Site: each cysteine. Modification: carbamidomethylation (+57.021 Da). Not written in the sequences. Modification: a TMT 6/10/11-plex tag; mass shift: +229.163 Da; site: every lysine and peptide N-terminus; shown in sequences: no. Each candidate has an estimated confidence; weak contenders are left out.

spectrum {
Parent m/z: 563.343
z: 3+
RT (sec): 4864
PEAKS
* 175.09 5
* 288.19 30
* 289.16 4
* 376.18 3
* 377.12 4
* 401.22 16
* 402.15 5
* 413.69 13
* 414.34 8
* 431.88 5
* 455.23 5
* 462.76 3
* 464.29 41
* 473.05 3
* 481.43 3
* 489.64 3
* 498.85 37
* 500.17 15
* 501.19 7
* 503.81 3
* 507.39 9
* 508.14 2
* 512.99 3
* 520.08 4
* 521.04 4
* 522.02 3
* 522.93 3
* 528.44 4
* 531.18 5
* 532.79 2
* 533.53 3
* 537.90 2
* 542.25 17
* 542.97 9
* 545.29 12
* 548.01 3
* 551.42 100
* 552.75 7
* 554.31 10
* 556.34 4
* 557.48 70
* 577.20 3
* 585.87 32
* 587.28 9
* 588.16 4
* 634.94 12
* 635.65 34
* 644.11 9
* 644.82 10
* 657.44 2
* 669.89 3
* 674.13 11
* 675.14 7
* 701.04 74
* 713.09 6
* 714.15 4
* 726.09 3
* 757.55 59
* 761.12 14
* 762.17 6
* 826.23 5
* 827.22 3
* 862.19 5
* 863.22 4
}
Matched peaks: y1 at 175.09 | y2 at 288.19 | y3 at 401.22 | y3 M+1 at 402.15 | b6 2+ at 413.69 | b7 2+ at 464.29 | b8-H2O 2+ at 498.85 | y4 at 500.17 | y4 M+1 at 501.19 | b9-H2O 2+ at 542.25 | b9 2+ at 551.42 | y10 2+ at 552.75 | p-H2O 3+ at 557.48 | b10-H2O 2+ at 585.87 | y5 at 587.28 | b11 2+ at 644.82 | y6 at 674.13 | b12 2+ at 701.04 | b13 2+ at 757.55 | y7 at 761.12 | y7 M+1 at 762.17
Peptide matches:
1) LVAAELTSSSVLIR: 0.99
Monoisotopic mass: 1687.0083 Da; Intensity explained: 72%; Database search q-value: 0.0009; Organism: Mus musculus; Order not shown by the fragments: L1-A4, E5-L6

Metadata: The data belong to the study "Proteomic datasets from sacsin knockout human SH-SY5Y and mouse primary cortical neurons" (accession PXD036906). The sample originates from Mus musculus. Digestion protease: trypsin. Method used for fragmentation: CID. Fragment tolerance: 0.5 m/z.